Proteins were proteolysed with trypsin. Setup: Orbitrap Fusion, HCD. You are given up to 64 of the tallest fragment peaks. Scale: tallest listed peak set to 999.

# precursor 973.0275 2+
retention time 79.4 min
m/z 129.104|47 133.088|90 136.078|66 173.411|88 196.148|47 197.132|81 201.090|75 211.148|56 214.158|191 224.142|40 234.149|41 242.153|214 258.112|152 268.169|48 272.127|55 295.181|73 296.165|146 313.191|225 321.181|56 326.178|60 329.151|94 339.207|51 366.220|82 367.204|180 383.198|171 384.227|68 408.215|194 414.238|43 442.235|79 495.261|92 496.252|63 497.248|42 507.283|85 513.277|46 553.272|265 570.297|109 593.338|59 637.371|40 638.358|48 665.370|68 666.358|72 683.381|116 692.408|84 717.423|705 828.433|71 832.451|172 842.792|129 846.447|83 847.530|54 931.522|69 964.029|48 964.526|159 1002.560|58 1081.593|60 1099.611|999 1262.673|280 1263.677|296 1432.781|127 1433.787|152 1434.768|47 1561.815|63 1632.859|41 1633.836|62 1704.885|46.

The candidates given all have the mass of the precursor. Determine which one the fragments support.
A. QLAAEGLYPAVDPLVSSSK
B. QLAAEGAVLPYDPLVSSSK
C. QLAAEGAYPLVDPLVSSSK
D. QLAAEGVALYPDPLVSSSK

Candidate A, QLAAEGLYPAVDPLVSSSK. Number of matched b and y ions: 20 for A, 14 for B, 15 for C and 14 for D.

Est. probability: 0.99
Marked peaks: 129.104 [y1-H2O], 136.078 [imm Y], 201.090 [int(AE)], 211.148 [int(PL)], 214.158 [a2], 224.142 [b2-H2O], 234.149 [y2], 242.153 [b2], 258.112 [int(AEG)], 268.169 [int(PAV)], 272.127 [int(AAE)], 295.181 [b3-H2O], 296.165 [b3-NH3], 313.191 [b3], 321.181 [y3], 326.178 [int(DPL)], 329.151 [int(AAEG)], 366.220 [b4-H2O], 367.204 [b4-NH3], 383.198 [int(PAVD)], 384.227 [b4], 408.215 [y4], 495.261 [b5-H2O], 496.252 [b5-NH3], 507.283 [y5], 513.277 [b5], 553.272 [b6-NH3], 570.297 [b6], 593.338 [int(PAVDPL)], 665.370 [b7-H2O], 666.358 [b7-NH3], 683.381 [b7], 717.423 [y7], 828.433 [b8-H2O], 832.451 [y8], 846.447 [b8], 931.522 [y9], 964.029 [prec-H2O(2+)], 964.526 [prec-NH3(2+)], 1002.560 [y10], 1081.593 [y11-H2O], 1099.611 [y11], 1262.673 [y12], 1263.677 [y12 isotope], 1432.781 [y14], 1433.787 [y14 isotope], 1561.815 [y15], 1632.859 [y16]